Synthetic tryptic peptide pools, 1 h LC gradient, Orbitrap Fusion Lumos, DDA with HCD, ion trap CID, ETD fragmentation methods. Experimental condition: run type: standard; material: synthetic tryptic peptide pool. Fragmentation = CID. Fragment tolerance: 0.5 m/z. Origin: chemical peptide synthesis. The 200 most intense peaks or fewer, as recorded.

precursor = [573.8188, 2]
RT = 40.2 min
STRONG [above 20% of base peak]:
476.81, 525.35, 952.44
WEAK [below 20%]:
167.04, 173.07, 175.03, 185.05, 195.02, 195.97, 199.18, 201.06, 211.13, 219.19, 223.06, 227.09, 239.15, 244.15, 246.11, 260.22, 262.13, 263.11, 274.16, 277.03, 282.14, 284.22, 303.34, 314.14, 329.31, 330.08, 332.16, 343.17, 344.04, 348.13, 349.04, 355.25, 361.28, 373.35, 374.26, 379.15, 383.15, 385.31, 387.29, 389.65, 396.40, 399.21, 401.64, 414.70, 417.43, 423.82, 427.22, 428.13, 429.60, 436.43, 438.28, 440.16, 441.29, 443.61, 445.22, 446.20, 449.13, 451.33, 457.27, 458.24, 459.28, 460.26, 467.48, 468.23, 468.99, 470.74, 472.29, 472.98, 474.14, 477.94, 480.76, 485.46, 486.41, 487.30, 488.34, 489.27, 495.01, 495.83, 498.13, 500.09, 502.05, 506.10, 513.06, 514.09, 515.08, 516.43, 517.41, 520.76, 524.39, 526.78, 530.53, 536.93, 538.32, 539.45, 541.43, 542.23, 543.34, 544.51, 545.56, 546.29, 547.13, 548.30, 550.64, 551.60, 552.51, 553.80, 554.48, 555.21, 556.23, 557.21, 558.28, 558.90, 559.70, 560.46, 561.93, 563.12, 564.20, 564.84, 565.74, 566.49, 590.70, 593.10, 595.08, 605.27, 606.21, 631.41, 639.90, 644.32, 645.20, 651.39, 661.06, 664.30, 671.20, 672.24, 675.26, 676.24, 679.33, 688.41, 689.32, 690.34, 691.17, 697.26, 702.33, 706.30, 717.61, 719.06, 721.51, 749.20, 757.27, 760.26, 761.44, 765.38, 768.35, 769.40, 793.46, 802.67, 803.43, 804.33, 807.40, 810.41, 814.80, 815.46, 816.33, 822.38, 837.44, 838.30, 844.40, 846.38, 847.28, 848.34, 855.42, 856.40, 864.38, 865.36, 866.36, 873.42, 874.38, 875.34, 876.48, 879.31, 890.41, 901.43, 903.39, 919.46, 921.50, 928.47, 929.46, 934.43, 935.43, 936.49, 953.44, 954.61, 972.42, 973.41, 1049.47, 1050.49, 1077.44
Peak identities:
* 458.24 = y4
* 605.27 = y5
* 768.35 = y6
* 952.44 = y8
* 476.81 = y8++
* 1049.47 = y9
* 525.35 = y9++
* 564.84 = precursor-H2O++
* 459.28 = y4 isotope
* 606.21 = y5 isotope
* 769.40 = y6 isotope
* 953.44 = y8 isotope
* 1050.49 = y9 isotope
Shortlist: {"PPPSYFAIVR": 0.99}
Elemental formula: C56H83N13O13
Mass error: -0.2 ppm
Cleavages seen: 5 of 9
Neutral mass: 1145.623 Da
Order taken from the database: P3-S4, A7-R10